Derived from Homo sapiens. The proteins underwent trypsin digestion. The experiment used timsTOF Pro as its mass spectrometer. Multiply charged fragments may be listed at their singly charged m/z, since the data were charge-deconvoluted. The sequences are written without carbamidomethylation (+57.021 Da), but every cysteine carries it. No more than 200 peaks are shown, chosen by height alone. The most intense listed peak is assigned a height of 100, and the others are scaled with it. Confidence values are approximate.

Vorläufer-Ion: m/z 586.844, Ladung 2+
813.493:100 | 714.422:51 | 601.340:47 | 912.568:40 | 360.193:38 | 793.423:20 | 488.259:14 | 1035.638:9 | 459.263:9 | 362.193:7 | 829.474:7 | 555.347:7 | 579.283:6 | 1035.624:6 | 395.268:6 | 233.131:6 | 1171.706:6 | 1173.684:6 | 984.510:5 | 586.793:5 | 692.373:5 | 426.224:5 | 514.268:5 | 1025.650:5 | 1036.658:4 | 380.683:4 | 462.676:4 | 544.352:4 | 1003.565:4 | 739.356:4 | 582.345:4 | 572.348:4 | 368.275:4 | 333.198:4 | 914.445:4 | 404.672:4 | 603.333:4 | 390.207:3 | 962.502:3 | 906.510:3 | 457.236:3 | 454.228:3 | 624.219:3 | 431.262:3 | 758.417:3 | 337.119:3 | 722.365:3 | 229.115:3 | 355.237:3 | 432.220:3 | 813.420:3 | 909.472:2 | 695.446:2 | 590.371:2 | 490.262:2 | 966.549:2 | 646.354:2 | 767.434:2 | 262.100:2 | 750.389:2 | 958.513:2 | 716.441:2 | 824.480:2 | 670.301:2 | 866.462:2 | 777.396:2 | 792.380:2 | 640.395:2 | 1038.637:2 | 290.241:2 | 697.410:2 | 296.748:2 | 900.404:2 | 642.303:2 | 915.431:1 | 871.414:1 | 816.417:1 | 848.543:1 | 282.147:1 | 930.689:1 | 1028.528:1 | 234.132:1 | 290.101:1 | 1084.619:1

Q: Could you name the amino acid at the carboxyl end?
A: Arginine, written R.

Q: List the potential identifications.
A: M[+15.9949]LVVLLQANR
Chance of being right: 99%

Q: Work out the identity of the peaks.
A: 233.131 = a(2), 234.132 = a(2) iso1, 355.237 = LLQ internal, 360.193 = b(3), 395.268 = b(4)-CH4SO, 459.263 = b(4), 488.259 = y(4), 544.352 = a(5), 572.348 = b(5), 601.340 = y(5), 697.410 = y(6)-NH3, 714.422 = y(6), 813.493 = b(7), 912.568 = y(8), 1025.650 = y(9)

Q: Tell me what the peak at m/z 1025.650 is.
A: At m/z 1025.650 the ion is y(9), which denotes the last 9 residues (LVVLLQANR), charge 1+.